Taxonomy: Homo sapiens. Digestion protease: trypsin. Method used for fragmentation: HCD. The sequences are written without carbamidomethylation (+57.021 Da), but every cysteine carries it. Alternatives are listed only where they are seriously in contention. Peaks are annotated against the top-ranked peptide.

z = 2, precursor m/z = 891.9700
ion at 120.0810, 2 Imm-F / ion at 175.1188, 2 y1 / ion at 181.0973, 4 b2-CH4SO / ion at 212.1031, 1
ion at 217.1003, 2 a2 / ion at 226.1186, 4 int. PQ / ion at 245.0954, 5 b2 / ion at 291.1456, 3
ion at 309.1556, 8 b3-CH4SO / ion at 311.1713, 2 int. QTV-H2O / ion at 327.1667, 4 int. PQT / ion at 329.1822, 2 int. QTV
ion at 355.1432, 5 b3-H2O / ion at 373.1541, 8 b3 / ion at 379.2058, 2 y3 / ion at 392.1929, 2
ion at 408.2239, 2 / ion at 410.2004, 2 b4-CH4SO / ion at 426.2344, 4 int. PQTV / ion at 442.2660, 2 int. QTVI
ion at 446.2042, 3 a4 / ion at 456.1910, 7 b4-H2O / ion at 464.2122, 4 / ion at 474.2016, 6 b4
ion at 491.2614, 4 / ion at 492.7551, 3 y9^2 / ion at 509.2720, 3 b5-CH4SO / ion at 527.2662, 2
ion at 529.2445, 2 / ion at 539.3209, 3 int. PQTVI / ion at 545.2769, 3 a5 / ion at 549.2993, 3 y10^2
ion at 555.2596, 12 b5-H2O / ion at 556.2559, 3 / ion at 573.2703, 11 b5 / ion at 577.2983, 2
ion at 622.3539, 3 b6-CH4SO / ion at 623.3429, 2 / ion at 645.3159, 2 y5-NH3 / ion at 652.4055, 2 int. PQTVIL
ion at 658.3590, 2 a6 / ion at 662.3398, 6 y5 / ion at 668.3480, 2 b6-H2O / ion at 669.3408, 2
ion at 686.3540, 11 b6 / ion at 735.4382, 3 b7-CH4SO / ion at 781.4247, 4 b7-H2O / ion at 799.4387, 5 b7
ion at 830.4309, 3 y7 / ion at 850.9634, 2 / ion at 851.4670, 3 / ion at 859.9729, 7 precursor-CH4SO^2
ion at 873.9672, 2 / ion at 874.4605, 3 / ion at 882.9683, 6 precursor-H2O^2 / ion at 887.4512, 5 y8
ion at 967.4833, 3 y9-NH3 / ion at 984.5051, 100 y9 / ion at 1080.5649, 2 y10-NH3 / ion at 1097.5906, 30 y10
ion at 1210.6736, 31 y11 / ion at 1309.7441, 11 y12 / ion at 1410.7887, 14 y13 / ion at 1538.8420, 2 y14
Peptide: M(ox)PQTVILPGPAPWGFR 99%
Modified residues: oxidation on M1
Chemical formula: C84H127N21O20S
Precursor mass error: -1.8 ppm
Source protein: PDZ and LIM domain protein 3 (PDLIM3, Q53GG5)
Position in protein: 1-16
Observed mass: 1781.925 Da